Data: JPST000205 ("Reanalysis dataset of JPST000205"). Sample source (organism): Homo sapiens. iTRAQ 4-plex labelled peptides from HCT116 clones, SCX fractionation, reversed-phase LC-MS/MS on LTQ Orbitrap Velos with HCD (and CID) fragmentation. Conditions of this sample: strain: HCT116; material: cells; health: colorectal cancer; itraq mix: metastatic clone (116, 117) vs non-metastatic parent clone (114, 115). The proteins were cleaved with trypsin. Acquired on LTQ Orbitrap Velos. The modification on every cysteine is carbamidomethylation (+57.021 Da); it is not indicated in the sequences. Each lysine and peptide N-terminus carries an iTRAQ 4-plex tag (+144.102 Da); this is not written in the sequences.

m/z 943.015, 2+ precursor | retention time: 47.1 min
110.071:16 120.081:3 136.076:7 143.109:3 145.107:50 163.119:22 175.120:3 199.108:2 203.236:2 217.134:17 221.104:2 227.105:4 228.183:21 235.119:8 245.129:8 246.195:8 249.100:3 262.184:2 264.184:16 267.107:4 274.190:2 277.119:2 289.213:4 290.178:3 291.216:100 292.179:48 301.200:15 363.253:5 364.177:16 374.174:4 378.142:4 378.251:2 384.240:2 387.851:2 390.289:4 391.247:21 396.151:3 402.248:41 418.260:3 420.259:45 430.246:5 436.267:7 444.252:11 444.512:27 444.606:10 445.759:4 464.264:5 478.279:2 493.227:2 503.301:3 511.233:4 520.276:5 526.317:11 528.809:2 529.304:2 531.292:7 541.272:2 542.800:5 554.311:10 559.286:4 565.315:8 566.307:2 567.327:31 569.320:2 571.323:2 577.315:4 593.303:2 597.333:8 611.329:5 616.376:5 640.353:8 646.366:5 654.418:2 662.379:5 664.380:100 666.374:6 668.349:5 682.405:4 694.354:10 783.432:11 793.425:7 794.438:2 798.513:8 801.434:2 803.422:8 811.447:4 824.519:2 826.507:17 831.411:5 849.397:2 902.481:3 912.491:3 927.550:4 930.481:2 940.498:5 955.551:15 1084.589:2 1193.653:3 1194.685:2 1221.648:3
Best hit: FVYKEEHPFEK
Confidence in the match: near certain
Mods: only the fixed ones; Formula: C82[13C]9H133N18[15N]3O22; Theoretical neutral mass: 1884.0147 Da; Share of listed intensity explained: 70%; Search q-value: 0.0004; From protein: Gamma-aminobutyric acid receptor-associated protein (GABARAP, O95166); Location: 3-13; Neutral mass: 1884.015 Da; Residues the ladder does not order: none
Peak labels: 291.22 y1 +K; 420.26 y2 +E; 567.33 y3 +F; 664.38 y4 +P; 801.43 y5 +H; 930.48 y6 +E; 292.18 b1 +F; 391.25 b2 +V; 554.31 b3 +Y; 826.51 b4 +K; 955.55 b5 +E; 478.28 b5++; 1084.59 b6 +E; 542.80 b6++; 1221.65 b7 +H; 611.33 b7++; 274.19 y1-NH3; 402.25 y2-H2O; 646.37 y4-H2O; 783.43 y5-H2O; 264.18 a1; 363.25 a2; 526.32 a3; 798.51 a4; 927.55 a5; 1193.65 a7; 217.13 int. PF-CO; 235.12 int. HP; 245.13 int. PF; 249.10 int. EH-H2O; 267.11 int. EH; 277.12 int. FE; 374.17 int. PFE; 378.14 int. EEH-H2O; 396.15 int. EEH; 436.27 int. YK; 511.23 int. EHPF; 531.29 int. KEE; 565.32 int. YKE; 668.35 int. KEEH; 694.35 int. YKEE; 110.07 Imm-H; 120.08 Imm-F; 136.08 Imm-Y; 145.11 cleaved tag